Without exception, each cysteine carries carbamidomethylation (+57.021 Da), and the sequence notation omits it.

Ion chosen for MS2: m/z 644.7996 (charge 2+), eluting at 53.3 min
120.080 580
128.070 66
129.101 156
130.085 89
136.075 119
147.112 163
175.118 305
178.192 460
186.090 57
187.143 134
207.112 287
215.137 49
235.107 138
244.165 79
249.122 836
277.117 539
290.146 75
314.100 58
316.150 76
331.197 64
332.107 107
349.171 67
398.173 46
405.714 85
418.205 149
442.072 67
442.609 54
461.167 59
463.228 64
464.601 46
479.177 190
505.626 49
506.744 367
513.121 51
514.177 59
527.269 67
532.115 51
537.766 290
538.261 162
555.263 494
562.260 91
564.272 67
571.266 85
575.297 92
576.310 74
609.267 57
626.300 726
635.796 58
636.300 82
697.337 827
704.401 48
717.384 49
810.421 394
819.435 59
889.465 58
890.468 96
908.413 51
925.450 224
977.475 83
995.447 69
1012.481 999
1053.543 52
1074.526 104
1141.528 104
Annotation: 175.118 -> y1+ +R | 290.146 -> y2+ +D | 418.205 -> y3+ +Q | 555.263 -> y4+ +H | 626.300 -> y5+ +A | 697.337 -> y6+ +A | 349.171 -> y6++ | 810.421 -> y7+ +L | 405.714 -> y7++ | 925.450 -> y8+ +D | 463.228 -> y8++ | 1012.481 -> y9+ +S | 506.744 -> y9++ | 1141.528 -> y10+ +E | 571.266 -> y10++ | 277.117 -> b2+ +FE | 479.177 -> b4+ +SD | 995.447 -> y9-NH3+ | 562.260 -> y10-H2O++ | 461.167 -> b4-H2O+ | 249.122 -> a2+ | 635.796 -> p-H2O++ | 314.100 -> internal ESD-H2O | 316.150 -> internal SDL | 332.107 -> internal ESD | 120.080 -> Imm-F | 636.300 -> p-H2O++ isotope
Potential peptides:
1. FESDLAAHQDR, 0.99
Calculated mass: 1287.5844 Da | Mass error: +0.2 ppm | Bonds covered: 10 of 10 | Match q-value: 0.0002 | Observed mass: 1287.585 Da | Cleavage: one end was not made by the enzyme

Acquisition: The origin of the sample is Homo sapiens. Protease: trypsin. Fragmentation was carried out by HCD.